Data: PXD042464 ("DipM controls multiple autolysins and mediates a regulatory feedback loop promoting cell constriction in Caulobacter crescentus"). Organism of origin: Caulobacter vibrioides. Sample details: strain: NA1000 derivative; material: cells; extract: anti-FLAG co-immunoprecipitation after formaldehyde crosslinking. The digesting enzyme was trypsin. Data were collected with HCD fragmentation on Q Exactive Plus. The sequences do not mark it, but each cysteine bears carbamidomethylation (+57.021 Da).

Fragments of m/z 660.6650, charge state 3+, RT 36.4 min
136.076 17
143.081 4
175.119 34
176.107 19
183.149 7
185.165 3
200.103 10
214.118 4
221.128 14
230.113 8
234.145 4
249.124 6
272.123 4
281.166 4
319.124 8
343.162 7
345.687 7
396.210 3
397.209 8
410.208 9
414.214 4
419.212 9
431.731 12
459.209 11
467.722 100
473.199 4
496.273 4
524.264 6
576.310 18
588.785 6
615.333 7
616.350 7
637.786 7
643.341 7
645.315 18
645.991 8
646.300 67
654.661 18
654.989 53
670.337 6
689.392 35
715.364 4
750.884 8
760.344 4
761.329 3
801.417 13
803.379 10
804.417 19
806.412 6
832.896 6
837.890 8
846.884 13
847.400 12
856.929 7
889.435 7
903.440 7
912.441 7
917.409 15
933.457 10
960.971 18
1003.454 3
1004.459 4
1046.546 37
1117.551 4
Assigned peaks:
y1	175.12
y5	576.31
y6	689.39
y7	804.42
y8	933.46
y9	1046.55
y15^2+	912.44
b4^2+	281.17
b5^2+	345.69
b6^2+	410.21
b7^2+	467.72
b8^2+	524.26
b9^2+	588.79
b10^2+	646.30
b13^2+	803.38
b15^2+	903.44
b7-NH3	917.41
b7-NH3^2+	459.21
b10-NH3^2+	637.79
b14-H2O^2+	837.89
precursor-H2O^3+	654.66
precursor-NH3^3+	654.99
int TF-CO	221.13
int TF	249.12
Proposed peptide: RTFREEDLEDLSNSIR (confidence 0.99)
Chemical formula: C82H134N26O31 | Share of listed intensity explained: 63% | Organism: Caulobacter vibrioides | Measured neutral mass: 1978.973 Da | Order taken from the database: T2-R4, S12-N13, S14-I15